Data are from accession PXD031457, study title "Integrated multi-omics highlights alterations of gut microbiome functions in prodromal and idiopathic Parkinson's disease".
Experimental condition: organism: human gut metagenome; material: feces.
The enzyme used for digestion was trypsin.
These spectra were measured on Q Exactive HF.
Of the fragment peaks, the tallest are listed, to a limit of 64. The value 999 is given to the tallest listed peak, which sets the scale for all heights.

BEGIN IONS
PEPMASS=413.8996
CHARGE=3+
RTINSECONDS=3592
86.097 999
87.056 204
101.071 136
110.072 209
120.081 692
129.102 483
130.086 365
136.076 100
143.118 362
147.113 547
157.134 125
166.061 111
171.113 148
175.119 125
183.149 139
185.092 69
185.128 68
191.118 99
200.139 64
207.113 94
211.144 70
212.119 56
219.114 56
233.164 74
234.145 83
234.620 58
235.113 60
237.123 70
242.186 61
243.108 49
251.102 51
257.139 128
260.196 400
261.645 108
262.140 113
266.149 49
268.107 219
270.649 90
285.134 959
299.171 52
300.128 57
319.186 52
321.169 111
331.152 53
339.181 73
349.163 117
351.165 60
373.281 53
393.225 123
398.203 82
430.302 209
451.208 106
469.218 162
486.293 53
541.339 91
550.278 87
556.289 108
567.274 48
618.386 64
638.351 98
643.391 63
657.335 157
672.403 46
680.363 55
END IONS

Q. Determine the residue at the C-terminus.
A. It is lysine (K).

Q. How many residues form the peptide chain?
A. Residues: 11.

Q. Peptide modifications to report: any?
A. None to report.

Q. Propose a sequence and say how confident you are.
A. FHPSVNQGILK (99%)

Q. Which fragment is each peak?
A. {"y1+": 147.11, "y2+": 260.20, "y3+": 373.28, "y4+": 430.30, "y6+": 672.40, "y9+++": 319.19, "b2+": 285.13, "b4+": 469.22, "b4++": 235.11, "y1-H2O+": 129.10, "y1-NH3+": 130.09, "y2-H2O+": 242.19, "y5-NH3+": 541.34, "b4-H2O+": 451.21, "b5-H2O+": 550.28, "a2+": 257.14, "internal GI-CO": 143.12, "internal GI": 171.11, "internal PS": 185.09, "internal NQ": 243.11, "internal QGI": 299.17, "internal NQG": 300.13, "internal PSVN": 398.20, "Imm-L/I": 86.10, "Imm-N": 87.06, "Imm-Q": 101.07, "Imm-H": 110.07, "Imm-F": 120.08}